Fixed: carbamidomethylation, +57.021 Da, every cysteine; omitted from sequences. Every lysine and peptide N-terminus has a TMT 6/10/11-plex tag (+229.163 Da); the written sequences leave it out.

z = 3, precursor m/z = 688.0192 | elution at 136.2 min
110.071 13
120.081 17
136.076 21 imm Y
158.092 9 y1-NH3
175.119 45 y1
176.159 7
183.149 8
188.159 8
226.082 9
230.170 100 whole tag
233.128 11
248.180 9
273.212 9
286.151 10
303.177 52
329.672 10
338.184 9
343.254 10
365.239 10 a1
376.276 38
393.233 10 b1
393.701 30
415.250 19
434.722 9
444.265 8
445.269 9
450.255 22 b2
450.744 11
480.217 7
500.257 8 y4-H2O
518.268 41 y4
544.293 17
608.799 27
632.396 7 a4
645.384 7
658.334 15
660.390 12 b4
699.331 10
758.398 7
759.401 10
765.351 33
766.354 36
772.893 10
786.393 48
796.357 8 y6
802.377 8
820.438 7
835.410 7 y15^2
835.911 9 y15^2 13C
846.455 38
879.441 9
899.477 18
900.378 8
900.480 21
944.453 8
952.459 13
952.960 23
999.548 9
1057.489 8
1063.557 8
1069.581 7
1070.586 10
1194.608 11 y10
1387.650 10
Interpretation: YGPIADVSIVYDQQSR plus a sodium ion in place of a proton (+21.982 Da), site not determined
Confidence: weak
Lower-ranked matches: nothing close
Measured neutral mass: 2061.036 Da

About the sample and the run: The sample analysed here came from Sus scrofa domesticus. Digested with trypsin. The spectra come from Orbitrap Fusion Lumos, and fragmentation was by HCD.